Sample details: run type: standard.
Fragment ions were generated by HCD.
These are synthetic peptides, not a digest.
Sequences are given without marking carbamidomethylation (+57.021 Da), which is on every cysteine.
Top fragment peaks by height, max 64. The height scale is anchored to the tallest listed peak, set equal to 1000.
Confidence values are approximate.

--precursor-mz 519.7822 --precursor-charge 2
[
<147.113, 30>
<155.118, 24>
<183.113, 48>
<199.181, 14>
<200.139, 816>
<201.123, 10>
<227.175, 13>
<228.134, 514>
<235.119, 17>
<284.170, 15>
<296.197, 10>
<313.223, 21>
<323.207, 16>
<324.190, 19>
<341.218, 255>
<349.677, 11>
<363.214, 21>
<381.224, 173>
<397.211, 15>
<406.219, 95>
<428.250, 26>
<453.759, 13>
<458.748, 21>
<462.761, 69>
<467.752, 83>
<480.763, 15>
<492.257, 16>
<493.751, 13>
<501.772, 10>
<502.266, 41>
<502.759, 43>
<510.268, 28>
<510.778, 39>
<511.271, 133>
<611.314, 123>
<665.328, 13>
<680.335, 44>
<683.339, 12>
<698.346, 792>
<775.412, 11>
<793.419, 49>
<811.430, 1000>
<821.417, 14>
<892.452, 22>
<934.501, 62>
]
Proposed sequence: NLLSTEPHK [99%]
Monoisotopic mass: 1037.5506 Da
Precursor error: -0.7 ppm
Order taken from the database: none
Labelled peaks:
[
<147.113, 30> y1
<155.118, 24> ?
<183.113, 48> int. LS-H2O
<199.181, 14> int. LL-CO
<200.139, 816> a2
<201.123, 10> int. LS
<227.175, 13> int. LL
<228.134, 514> b2
<235.119, 17> int. PH
<284.170, 15> y2
<296.197, 10> ?
<313.223, 21> a3
<323.207, 16> b3-H2O
<324.190, 19> b3-NH3
<341.218, 255> b3
<349.677, 11> y6^2
<363.214, 21> y3-H2O
<381.224, 173> y3
<397.211, 15> y7-H2O^2
<406.219, 95> y7^2
<428.250, 26> b4
<453.759, 13> y8-H2O^2
<458.748, 21> ?
<462.761, 69> y8^2
<467.752, 83> ?
<480.763, 15> ?
<492.257, 16> y4-H2O
<493.751, 13> ?
<501.772, 10> ?
<502.266, 41> ?
<502.759, 43> ?
<510.268, 28> y4
<510.778, 39> prec-H2O^2
<511.271, 133> prec-NH3^2
<611.314, 123> y5
<665.328, 13> ?
<680.335, 44> y6-H2O
<683.339, 12> ?
<698.346, 792> y6
<775.412, 11> ?
<793.419, 49> y7-H2O
<811.430, 1000> y7
<821.417, 14> ?
<892.452, 22> b8
<934.501, 62> ?
]